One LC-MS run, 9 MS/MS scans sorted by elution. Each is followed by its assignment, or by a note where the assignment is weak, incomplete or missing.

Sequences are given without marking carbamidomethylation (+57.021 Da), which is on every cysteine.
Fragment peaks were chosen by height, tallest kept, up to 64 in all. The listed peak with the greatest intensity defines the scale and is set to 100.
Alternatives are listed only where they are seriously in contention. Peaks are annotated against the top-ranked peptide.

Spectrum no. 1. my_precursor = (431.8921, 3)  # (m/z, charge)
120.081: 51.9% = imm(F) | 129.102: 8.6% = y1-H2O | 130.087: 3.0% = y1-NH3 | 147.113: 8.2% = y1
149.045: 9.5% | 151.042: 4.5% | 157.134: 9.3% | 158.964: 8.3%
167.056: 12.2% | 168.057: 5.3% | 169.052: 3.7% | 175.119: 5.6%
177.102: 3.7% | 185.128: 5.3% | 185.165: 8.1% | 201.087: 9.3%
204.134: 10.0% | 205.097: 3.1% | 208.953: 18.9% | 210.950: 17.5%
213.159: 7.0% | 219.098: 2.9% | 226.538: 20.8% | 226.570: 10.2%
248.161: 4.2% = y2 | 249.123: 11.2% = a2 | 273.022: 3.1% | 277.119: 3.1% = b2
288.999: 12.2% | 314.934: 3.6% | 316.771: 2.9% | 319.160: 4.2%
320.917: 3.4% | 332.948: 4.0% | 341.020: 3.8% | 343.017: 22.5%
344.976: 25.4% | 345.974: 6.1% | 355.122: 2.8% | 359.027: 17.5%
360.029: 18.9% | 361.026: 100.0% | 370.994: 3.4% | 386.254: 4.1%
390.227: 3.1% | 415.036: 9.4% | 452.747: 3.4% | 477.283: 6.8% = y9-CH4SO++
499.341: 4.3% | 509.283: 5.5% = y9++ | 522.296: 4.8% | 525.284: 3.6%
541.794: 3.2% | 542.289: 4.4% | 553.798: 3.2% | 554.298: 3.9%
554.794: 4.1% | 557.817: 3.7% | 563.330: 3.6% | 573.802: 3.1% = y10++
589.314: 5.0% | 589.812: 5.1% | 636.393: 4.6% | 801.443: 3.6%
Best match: FELGRQPAM(+15.99)TK (45%)

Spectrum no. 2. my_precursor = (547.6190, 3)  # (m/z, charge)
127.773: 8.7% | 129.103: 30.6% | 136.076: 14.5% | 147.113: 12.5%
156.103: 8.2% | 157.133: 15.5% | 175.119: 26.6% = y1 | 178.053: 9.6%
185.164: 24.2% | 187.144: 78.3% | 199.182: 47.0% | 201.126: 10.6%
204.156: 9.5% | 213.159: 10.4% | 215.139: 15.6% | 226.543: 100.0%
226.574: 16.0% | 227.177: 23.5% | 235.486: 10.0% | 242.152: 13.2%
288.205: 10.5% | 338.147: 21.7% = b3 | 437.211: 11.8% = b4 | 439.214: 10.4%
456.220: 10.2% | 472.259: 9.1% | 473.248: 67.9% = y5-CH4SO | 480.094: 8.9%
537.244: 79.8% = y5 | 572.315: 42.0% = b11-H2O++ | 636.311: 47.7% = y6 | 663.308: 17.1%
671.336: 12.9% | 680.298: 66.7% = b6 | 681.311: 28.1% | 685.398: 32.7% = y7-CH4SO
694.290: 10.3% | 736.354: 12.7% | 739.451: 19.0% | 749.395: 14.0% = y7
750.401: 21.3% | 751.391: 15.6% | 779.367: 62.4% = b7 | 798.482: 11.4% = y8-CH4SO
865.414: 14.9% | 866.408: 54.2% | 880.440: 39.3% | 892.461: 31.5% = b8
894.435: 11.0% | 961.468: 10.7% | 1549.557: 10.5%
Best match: AHEVNEVILVGGM(+15.99)TR (99%)
Modifications: oxidation on M13 | Molecular formula: C69H117N21O23S | Monoisotopic mass: 1639.8352 Da | Intensity explained: 40% | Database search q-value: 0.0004

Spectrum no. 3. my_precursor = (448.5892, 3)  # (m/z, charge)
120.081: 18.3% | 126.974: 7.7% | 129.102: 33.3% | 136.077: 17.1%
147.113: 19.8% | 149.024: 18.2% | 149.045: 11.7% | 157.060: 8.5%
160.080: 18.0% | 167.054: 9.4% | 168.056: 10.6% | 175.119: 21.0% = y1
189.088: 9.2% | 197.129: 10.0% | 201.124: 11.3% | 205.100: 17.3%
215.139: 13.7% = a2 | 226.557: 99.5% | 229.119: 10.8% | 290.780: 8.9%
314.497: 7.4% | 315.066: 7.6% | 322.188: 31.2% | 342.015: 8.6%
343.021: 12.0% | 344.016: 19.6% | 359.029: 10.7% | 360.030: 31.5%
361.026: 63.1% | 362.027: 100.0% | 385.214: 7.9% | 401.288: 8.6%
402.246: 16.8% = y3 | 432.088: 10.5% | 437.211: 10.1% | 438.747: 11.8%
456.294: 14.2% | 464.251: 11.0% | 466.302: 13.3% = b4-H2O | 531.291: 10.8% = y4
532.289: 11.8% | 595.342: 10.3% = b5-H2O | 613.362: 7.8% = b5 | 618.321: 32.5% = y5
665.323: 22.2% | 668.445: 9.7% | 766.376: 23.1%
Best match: EIKIEISELNR (90%)
Modifications: none | Molecular formula: C58H102N16O20 | Monoisotopic mass: 1342.7456 Da | Intensity explained: 14% | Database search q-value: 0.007

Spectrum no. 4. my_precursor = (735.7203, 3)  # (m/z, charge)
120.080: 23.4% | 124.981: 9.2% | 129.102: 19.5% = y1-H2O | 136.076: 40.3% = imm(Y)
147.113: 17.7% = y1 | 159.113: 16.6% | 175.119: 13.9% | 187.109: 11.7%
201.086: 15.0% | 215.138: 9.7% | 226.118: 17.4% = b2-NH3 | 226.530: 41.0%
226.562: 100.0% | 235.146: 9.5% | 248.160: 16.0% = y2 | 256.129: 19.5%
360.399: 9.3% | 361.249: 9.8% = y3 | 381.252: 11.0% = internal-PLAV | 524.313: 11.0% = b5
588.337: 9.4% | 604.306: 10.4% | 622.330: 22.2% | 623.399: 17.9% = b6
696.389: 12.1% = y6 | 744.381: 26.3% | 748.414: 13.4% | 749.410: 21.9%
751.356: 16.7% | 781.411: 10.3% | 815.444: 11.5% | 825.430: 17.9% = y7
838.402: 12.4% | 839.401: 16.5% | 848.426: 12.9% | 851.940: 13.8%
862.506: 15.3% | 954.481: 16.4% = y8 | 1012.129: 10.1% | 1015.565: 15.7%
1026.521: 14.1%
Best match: NKPLAVIGGGDSAAEEATYLTK (90%)
Modifications: none | Molecular formula: C96H157N25O34 | Monoisotopic mass: 2204.1325 Da | Intensity explained: 28% | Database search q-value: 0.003

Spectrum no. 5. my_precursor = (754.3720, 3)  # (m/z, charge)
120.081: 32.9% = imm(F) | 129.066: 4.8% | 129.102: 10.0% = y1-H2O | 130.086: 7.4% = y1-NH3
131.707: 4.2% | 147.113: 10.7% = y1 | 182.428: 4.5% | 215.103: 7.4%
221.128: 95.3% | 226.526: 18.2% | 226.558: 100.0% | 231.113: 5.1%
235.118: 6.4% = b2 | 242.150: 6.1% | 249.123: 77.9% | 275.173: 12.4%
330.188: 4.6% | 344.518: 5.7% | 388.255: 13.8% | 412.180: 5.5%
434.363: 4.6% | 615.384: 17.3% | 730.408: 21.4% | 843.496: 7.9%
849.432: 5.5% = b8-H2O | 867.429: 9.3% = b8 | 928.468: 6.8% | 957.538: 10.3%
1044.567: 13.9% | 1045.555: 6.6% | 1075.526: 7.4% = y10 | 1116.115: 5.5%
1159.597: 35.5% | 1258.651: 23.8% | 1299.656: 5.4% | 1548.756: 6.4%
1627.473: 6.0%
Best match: HPYAGELVFTAFSGSHQDAVK (60%)
Likely co-fragmented peptide: TFVDSNIDGGIIQK (2+), giving b2 = 249.123 | y2 = 275.173 | y3 = 388.255 | y6 = 615.384 | y7 = 730.408 | y8 = 843.496 | y9 = 957.538 | y10 = 1044.567 | y11 = 1159.597

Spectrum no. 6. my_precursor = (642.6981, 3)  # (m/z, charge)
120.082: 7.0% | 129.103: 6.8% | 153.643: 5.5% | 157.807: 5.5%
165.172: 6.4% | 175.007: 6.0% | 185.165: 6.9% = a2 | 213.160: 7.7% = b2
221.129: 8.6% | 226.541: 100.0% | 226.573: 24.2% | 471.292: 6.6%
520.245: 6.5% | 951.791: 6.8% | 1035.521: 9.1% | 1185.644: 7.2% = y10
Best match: VIIAGSTVGELALHYLNR (55%)

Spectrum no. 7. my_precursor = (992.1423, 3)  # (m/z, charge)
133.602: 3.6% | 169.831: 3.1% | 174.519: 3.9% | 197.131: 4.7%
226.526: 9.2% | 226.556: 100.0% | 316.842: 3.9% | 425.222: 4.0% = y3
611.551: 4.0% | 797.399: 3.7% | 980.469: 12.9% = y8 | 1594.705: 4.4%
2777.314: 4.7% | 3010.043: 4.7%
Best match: SALTIQFIQSHFVDEYDPTIEDSYR (60%)

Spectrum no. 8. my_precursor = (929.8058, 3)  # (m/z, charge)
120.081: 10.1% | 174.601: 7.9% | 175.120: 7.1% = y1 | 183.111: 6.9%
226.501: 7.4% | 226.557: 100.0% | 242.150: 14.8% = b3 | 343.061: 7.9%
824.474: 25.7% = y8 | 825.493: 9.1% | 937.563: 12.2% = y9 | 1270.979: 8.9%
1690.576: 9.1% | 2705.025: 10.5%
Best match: IAGLVGSIDNDMSM(+15.99)TDLTIGAVTALHR (30%) or IAGLVGSIDNDM(+15.99)SMTDLTIGAVTALHR (30%)
The fragments leave the site open.

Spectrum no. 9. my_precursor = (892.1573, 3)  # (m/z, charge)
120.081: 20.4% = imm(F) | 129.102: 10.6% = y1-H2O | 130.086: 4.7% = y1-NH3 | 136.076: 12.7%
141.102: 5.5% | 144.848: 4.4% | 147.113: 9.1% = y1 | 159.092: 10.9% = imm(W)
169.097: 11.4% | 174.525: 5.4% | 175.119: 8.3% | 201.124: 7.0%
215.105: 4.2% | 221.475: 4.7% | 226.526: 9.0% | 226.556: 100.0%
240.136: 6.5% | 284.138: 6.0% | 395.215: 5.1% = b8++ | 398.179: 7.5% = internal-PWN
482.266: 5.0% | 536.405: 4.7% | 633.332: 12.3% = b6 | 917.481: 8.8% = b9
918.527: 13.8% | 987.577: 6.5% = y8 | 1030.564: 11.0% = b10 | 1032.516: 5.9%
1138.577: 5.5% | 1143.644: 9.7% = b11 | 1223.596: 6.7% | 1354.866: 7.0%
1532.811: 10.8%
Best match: HEPIGVVGQIIPWNFPILM(+15.99)LAWK (90%)
Modifications: oxidation on M19 | Molecular formula: C130H196N30O29S | Monoisotopic mass: 2673.4505 Da | Intensity explained: 32% | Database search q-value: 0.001

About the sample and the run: The sample analysed here came from Fomitopsis pinicola. Protease for the digest: trypsin. The instrument was Orbitrap Exploris 480.